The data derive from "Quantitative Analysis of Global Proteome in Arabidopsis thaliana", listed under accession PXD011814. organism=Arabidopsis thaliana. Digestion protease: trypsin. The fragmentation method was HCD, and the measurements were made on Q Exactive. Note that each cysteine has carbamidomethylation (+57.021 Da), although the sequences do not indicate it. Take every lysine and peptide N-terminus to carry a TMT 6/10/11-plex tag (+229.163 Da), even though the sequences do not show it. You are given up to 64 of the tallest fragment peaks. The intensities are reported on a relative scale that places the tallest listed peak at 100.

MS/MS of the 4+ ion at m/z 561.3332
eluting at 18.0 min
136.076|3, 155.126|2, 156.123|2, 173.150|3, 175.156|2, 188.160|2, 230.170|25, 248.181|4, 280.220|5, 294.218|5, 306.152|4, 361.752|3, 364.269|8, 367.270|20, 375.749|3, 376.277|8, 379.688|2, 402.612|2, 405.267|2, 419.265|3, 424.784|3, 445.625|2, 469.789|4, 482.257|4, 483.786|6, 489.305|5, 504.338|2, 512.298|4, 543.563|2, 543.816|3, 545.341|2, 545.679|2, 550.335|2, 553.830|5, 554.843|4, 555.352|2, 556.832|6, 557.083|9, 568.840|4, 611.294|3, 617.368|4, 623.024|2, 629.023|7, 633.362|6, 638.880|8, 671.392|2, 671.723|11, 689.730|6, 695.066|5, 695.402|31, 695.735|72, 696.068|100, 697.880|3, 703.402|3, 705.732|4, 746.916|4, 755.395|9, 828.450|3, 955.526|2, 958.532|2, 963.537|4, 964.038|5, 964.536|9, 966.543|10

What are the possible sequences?
KYSEGLEEDKK (99%)

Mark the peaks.
376.277 y(1), 367.270 y(2)^2, 424.784 y(3)^2, 489.305 y(4)^2, 553.830 y(5)^2, 638.880 y(7)^2, 703.402 y(8)^2, 746.916 y(9)^2, 828.450 y(10)^2, 294.218 b(1)^2, 375.749 b(2)^2, 419.265 b(3)^2, 483.786 b(4)^2, 512.298 b(5)^2, 568.840 b(6)^2, 633.362 b(7)^2, 697.880 b(8)^2, 755.395 b(9)^2, 623.024 b(10)^3, 556.832 parent-18^4, 136.076 imm(Y), 230.170 intact tag, 557.083 parent-18^4 M+1

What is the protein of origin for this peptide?
Small ribosomal subunit protein uS3c (rps3, P56798), residues 28 to 38.